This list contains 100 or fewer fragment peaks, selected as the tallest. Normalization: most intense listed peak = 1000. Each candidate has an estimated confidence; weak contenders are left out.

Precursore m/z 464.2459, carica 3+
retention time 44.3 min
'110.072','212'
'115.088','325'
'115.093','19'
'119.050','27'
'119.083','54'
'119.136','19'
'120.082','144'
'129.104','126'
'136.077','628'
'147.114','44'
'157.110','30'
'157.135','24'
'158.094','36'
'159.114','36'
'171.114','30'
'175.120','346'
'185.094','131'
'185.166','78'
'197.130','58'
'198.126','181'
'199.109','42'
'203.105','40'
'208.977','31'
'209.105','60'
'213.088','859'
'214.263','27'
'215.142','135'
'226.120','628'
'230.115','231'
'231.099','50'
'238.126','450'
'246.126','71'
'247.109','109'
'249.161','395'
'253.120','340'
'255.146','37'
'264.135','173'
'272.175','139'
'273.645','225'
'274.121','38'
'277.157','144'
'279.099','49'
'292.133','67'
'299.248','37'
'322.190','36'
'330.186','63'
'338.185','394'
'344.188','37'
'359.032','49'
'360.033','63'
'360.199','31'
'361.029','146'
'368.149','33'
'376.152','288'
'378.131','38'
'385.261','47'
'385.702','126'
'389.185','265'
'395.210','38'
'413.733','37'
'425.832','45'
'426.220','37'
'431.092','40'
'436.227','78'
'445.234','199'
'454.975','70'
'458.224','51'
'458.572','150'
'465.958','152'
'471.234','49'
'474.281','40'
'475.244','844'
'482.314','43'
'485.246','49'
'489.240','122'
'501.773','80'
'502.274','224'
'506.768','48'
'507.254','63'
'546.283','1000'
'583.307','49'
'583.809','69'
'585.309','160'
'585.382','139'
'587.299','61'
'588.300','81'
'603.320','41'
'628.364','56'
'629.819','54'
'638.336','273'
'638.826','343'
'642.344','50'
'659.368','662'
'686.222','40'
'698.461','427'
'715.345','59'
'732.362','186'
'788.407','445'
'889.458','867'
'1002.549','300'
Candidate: PQYLTELAHYR
Probability correct: 0.99
Monoisotopic mass: 1389.7041 Da; Precursor mass error: +8.5 ppm; Intensity explained: 71%; Cleavages seen: 9 of 10; Source protein: Large ribosomal subunit protein uL4m (MRPL4, Q9BYD3); Protein positions: 200-210; Species: Homo sapiens; Observed mass: 1389.716 Da; Residues whose order the peaks leave open: P1-Q2
Interpreted peaks:
110.072,imm(H)
136.077,imm(Y)
157.110,y1-H2O+
158.094,y1-NH3+
175.120,y1+
197.130,internal-LT-H2O
198.126,a2+
203.105,internal-TE-CO
209.105,internal-AH
213.088,internal-TE-H2O
215.142,internal-LT
226.120,b2+
231.099,internal-TE
238.126,y3++
249.161,internal-YL-CO
264.135,internal-QY-CO
273.645,y4++
277.157,internal-YL
292.133,internal-QY
322.190,internal-LAH
330.186,y5++
338.185,y2+
385.702,y6-H2O++
389.185,b3+
436.227,y7-H2O++
445.234,y7++
458.572,parent-NH3+++
475.244,y3+
485.246,b4-NH3+
501.773,y8++
502.274,b4+
546.283,y4+
583.307,y9++
583.809,y9++ M+1
585.309,b5-H2O+
603.320,b5+
638.336,y10-H2O++
638.826,y10-NH3++
642.344,y5-NH3+
659.368,y5+
732.362,b6+
788.407,y6+
889.458,y7+
1002.549,y8+

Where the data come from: Taxonomy: Homo sapiens. Method used for fragmentation: HCD.